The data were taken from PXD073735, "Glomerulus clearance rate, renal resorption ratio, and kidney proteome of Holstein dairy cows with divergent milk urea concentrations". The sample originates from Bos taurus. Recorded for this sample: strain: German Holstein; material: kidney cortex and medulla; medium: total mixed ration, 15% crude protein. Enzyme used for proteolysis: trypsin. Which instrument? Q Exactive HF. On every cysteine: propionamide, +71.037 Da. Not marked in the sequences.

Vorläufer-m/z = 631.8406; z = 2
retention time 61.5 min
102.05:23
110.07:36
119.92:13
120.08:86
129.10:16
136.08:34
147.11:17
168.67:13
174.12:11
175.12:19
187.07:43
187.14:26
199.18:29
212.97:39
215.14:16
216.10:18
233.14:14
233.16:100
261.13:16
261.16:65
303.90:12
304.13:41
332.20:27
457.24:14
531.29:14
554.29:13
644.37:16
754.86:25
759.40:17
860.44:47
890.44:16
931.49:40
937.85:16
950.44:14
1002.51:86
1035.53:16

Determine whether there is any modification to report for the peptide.
None.

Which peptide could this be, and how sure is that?
LFAATDINLER - 0.99

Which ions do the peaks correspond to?
102.05 imm. E
120.08 imm. F
175.12 y1
233.16 a2
261.16 b2
332.20 b3
457.24 y8-H2O²⁺
531.29 y4
644.37 y5
759.40 y6
860.44 y7
931.49 y8
1002.51 y9